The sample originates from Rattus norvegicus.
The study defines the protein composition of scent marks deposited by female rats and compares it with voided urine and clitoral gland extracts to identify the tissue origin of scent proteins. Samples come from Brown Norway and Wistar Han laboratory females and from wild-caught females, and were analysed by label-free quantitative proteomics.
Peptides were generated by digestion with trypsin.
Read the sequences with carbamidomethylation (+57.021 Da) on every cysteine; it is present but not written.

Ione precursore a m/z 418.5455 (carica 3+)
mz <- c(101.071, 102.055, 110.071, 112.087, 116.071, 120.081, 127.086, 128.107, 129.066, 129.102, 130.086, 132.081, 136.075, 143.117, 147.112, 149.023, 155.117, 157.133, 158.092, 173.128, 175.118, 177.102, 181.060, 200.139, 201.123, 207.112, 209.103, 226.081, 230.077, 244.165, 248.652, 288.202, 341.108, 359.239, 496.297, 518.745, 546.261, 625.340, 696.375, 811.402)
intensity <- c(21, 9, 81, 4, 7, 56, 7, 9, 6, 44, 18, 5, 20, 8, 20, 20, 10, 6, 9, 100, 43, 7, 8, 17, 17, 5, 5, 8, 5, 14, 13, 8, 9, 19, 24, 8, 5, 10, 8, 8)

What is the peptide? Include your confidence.
1. SLQNDAEHAIR - confident, 99%

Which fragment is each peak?
175.118: y1
288.202: y2
359.239: y3
496.297: y4
248.652: y4++
625.340: y5
696.375: y6
811.402: y7
201.123: b2
158.092: y1-NH3
518.745: y9-NH3++
173.128: a2
209.103: int(HA)
230.077: int(ND)
101.071: imm Q
102.055: imm E
110.071: imm H
112.087: imm R-NH3